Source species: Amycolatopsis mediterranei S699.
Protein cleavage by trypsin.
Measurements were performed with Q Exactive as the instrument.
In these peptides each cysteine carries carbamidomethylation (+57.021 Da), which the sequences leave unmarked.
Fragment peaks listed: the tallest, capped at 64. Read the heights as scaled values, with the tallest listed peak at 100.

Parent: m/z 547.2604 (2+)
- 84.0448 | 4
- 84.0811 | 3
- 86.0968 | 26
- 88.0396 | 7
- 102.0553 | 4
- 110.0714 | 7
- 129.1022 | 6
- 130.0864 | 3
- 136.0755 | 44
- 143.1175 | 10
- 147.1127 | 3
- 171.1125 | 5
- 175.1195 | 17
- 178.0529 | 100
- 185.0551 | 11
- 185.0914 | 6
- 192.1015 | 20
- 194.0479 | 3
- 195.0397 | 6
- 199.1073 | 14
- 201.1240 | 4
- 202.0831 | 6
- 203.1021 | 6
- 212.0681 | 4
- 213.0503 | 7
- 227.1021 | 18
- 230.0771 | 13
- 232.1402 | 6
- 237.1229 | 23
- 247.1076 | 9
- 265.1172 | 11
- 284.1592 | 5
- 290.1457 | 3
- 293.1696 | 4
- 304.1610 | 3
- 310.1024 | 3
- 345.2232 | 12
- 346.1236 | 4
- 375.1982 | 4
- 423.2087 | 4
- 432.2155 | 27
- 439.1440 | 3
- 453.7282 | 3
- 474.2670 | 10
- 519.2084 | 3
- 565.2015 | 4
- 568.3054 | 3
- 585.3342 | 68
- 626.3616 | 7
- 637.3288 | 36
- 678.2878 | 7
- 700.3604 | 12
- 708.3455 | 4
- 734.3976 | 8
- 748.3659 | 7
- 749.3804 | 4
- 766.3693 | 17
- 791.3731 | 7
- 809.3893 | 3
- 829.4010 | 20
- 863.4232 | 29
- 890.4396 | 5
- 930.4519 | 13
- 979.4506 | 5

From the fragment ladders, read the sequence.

The uncharged mass of the precursor at m/z 547.2604 (2+) is 1092.506 Da.

y series | from C-terminus | start H2O + H+ (19.018):
y1 175.1195: +156.1017 = R
y2 304.1610: +129.0415 = E
y3 375.1982: +71.0372 = A
y5 585.3342: +210.1360 = tentatively L/I + P, order unknown
y6 700.3604: +115.0262 = D
y7 829.4010: +129.0406 = E
y8 930.4519: +101.0509 = T
MH+ - last y ion: 163.06 = Y

Combined: YTED[210.1360 Da]AER. These steps give only the mass of each gap.

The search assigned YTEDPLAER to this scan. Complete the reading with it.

210.1360 Da is PL, whose residues add up to 210.137.
Whole peptide: calculated 1092.509 Da, measured 1092.506.

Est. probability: 99%
Annotated peaks: 585.33 [y5], 136.08 [Y immonium], 86.10 [L/I immonium], 237.12 [a2], 829.40 [y7], 175.12 [y1], 930.45 [y8], 700.36 [y6], 265.12 [b2], 247.11 [b2-H2O], 88.04 [D immonium], 375.20 [y3], 293.17 [y5 2+], 84.04 [E-H2O immonium], 102.06 [E immonium], 346.12 [int TED], 304.16 [y2], 568.31 [y5-NH3]